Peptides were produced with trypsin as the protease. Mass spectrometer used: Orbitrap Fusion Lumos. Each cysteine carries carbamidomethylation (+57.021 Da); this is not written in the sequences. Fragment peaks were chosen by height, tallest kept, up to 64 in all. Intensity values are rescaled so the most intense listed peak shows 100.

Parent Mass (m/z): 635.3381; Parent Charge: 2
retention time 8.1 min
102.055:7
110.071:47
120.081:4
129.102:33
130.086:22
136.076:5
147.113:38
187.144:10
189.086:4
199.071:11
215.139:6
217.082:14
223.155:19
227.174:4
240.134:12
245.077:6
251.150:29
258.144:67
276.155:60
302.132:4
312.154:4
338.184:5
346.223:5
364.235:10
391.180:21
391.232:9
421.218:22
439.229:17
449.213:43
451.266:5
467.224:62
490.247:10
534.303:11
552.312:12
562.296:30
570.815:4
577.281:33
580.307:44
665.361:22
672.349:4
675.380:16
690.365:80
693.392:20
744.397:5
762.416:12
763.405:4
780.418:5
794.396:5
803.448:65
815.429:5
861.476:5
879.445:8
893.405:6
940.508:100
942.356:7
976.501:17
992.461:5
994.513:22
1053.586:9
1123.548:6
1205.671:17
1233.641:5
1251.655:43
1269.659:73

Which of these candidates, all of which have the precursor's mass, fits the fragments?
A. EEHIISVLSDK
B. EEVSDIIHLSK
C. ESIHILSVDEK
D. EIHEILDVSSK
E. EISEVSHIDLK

C, namely ESIHILSVDEK. b and y ion matches: 3 for A, 3 for B, 16 for C, 3 for D and 4 for E.

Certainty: near certain, 99%
What each peak is:
y8	940.508
y6	690.365
precursor	1269.659
y2-H2O	258.144
y7	803.448
b4	467.224
y2	276.155
imm H	110.071
b5	580.307
b4-H2O	449.213
y1	147.113
y1-H2O	129.102
y5	577.281
b5-H2O	562.296
IH internal	251.150
y1-NH3	130.086
b9	994.513
y3	391.180
b6	693.392
IH-CO internal	223.155
b9-H2O	976.501
a4	439.229
b6-H2O	675.380
b2	217.082
a5	552.312
b7-H2O	762.416
b2-H2O	199.071
IHI internal	364.235
y4	490.247
y9	1053.586
a1	102.055
DE internal	245.077
b7	780.418
SIHI internal	451.266
b8-H2O	861.476
SIH internal	338.184
y10 2+	570.815
SVD internal	302.132
b3-H2O	312.154
y6-H2O	672.349
a2	189.086
IL internal	227.174